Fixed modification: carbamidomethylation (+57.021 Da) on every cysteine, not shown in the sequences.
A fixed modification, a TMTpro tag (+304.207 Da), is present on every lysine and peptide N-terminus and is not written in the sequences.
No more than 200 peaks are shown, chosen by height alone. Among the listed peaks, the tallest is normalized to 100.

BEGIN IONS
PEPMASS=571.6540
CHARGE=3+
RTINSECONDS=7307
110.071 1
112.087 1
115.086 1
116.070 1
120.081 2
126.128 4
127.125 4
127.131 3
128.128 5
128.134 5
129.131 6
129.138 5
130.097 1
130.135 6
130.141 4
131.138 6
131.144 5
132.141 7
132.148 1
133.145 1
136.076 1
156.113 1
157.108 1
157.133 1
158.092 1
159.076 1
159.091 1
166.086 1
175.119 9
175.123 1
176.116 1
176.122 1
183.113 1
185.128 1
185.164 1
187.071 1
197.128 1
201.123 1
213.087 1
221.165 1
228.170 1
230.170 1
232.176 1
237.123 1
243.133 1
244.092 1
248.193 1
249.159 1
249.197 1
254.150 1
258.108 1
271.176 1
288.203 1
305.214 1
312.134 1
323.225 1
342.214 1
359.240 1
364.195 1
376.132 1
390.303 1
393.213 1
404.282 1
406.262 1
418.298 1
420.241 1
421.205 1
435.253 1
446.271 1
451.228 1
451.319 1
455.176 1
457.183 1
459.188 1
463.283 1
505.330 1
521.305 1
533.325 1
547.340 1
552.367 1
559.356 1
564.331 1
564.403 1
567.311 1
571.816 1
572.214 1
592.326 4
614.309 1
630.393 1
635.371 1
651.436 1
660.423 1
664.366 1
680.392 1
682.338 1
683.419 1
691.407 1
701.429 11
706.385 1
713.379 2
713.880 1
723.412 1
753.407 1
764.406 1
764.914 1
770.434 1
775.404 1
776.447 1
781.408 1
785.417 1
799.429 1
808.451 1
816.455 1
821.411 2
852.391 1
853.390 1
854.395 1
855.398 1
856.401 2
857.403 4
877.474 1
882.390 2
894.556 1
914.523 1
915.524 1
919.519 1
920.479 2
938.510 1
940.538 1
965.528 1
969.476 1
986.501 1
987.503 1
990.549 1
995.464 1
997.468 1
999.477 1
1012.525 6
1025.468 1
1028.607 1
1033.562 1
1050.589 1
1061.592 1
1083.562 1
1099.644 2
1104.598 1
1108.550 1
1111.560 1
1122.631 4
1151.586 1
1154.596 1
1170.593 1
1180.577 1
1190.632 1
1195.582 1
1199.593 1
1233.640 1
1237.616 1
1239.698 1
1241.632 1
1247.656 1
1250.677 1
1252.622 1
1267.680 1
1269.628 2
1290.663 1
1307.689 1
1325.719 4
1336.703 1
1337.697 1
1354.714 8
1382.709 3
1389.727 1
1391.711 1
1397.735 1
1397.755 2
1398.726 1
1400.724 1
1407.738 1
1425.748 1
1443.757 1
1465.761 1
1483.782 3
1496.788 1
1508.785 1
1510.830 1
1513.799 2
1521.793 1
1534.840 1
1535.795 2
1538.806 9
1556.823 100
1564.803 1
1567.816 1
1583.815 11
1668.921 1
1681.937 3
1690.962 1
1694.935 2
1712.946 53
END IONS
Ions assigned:
imm R-NH3: 112.087
reporter ion: 126.128
reporter ion: 127.125
reporter ion: 127.131
reporter ion: 128.128
reporter ion: 128.134
reporter ion: 129.131
reporter ion: 129.138
reporter ion: 130.135
reporter ion: 130.141
reporter ion: 131.138
reporter ion: 131.144
reporter ion: 132.141
reporter ion: 132.148
reporter ion: 133.145
y1-H2O: 157.108
y1-NH3: 158.092
y1: 175.119
y1 isotope: 176.122
y2-NH3: 271.176
y2: 288.203
tag ion: 305.214
y3-NH3: 342.214
y3: 359.240
b1: 406.262
y4: 446.271
b2: 463.283
y5: 559.356
b3: 614.309
y6: 630.393
y7-H2O: 683.419
y7: 701.429
y8-NH3: 799.429
y8: 816.455
y9: 915.524
b7: 1012.525
y10: 1028.607
b8: 1083.562
y11: 1099.644
b9: 1154.596
y12-NH3: 1233.640
y12: 1250.677
b10: 1267.680
y13-NH3: 1290.663
y13: 1307.689
b11-H2O: 1336.703
b11-H2O isotope: 1337.697
b11: 1354.714
a12: 1397.755
b12-H2O: 1407.738
b12: 1425.748
prec: 1712.946
Proposed sequence: TGEAIVDAALSALR with a sodium ion in place of a proton (+21.982 Da) (unlocalised) (strong)

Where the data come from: Sample: Mus musculus. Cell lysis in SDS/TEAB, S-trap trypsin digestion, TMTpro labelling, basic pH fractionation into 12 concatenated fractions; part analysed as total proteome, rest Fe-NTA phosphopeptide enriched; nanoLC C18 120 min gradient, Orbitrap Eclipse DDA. Conditions of this sample: material: chondrocytes; extract: total protein (unenriched); fraction: 09. Proteins were proteolysed with trypsin.